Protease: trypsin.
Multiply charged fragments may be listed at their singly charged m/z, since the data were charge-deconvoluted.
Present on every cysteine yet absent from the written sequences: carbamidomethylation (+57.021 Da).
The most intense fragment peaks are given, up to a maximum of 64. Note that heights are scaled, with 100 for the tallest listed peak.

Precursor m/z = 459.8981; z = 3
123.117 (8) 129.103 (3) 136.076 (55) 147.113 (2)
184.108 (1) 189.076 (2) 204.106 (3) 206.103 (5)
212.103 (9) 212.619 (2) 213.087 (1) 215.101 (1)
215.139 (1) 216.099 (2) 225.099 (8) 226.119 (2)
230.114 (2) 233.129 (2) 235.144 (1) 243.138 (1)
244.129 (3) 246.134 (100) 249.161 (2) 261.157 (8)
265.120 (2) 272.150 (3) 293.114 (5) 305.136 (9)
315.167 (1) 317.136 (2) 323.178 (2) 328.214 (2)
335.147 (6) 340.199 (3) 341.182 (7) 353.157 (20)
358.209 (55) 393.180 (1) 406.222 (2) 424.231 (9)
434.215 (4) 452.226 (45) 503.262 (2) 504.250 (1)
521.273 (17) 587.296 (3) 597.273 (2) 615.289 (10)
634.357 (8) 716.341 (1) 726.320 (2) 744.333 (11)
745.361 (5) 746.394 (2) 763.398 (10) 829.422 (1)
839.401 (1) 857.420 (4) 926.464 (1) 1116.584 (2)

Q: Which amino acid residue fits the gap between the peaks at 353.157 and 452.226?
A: Gap: 99.069 | Match: valine (V) | Residue mass: 99.068

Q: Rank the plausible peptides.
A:
1. HSQVYELYPNK, 99%

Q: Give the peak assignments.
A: 129.103 [y1-H2O] | 136.076 [imm. Y] | 147.113 [y1] | 184.108 [internal PN-CO] | 212.103 [internal PN] | 216.099 [internal SQ] | 225.099 [b2] | 244.129 [y2-NH3] | 261.157 [y2] | 265.120 [internal YE-CO] | 293.114 [internal YE] | 315.167 [internal SQV] | 335.147 [b3-H2O] | 340.199 [y3-H2O] | 341.182 [y3-NH3] | 353.157 [b3] | 358.209 [y3] | 424.231 [a4] | 434.215 [b4-H2O] | 452.226 [b4] | 503.262 [y4-H2O] | 504.250 [y4-NH3] | 521.273 [y4] | 587.296 [a5] | 597.273 [b5-H2O] | 615.289 [b5] | 634.357 [y5] | 716.341 [a6] | 726.320 [b6-H2O] | 744.333 [b6] | 763.398 [y6] | 829.422 [a7] | 839.401 [b7-H2O] | 857.420 [b7] | 926.464 [y7]

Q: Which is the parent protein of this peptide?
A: Cytosolic purine 5'-nucleotidase isoform X1 (LOC118276080, A0A9R0DEE4, Spodoptera frugiperda), residues 184 to 194 (shared; other genes: 2).

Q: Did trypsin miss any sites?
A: Zero missed sites.

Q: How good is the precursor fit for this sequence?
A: Against the calculated m/z of 459.8981, the error is 0.0 ppm.

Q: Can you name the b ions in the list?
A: b2, b3, b4, b5, b6 and b7.